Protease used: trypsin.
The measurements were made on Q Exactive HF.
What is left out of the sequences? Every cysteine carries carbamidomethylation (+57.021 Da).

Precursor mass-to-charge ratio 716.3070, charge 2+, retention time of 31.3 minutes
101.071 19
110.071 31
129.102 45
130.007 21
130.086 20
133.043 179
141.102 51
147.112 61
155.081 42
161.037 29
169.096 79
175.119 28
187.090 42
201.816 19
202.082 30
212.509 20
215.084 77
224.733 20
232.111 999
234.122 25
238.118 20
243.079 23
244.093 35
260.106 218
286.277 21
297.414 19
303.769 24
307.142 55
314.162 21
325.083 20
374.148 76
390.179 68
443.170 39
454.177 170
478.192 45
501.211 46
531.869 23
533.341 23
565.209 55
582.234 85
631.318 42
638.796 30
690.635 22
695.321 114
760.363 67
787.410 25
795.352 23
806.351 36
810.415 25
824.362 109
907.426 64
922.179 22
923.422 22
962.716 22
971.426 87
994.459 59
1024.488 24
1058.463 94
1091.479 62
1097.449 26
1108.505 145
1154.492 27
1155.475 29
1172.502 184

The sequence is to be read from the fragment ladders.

With a charge of 2+, the precursor at m/z 716.3070 amounts to 1430.599 Da as a neutral molecule.

The y series is read from the C-terminus and starts from water plus a proton (19.018):
y1 147.112: +128.094 = K
y2 307.142: +160.030 = C(+57.02)
y3 454.177: +147.035 = M(+15.99)
y4 582.234: +128.057 = Q
y5 695.321: +113.087 = L/I
y6 824.362: +129.041 = E
y7 971.426: +147.064 = F
y8 1058.463: +87.037 = S
y9 1172.502: +114.039 = N
Beyond the last y ion, up to the whole peptide (MH+): 259.10 = maybe C(+57.02) + V, or M + Q; order not shown

b-ion ladder, read starting at the N-terminus, from a single proton (1.007):
b2 260.106: +259.099 = maybe C(+57.02) + V, or M + Q; order not shown
b3 374.148: +114.042 = N

Together the steps give [259.099 Da]NSFELQM(+15.99)CK, with each open stretch written as its mass. Any L could be I.

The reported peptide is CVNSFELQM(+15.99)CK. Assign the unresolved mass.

259.099: C(+57.02)V, 259.099 by calculation
Total: 1430.599 Da calculated, 1430.599 Da from the precursor.

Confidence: 0.99
Explained peaks: y1 at 147.112, y2 at 307.142, y3 at 454.177, y4 at 582.234, y5 at 695.321, y6 at 824.362, y7 at 971.426, y8 at 1058.463, y9 at 1172.502, b2 at 260.106, b3 at 374.148, y1-H2O at 129.102, y1-NH3 at 130.086, y3-CH4SO at 390.179, y4-NH3 at 565.209, y5-CH4SO at 631.318, y6-CH4SO at 760.363, y6-H2O at 806.351, y7-CH4SO at 907.426, y8-CH4SO at 994.459, y9-CH4SO at 1108.505, y9-H2O at 1154.492, y9-NH3 at 1155.475, b4-H2O at 443.170, a1 at 133.043, a2 at 232.111, int. NS at 202.082, int. NSFE at 478.192, Q immonium at 101.071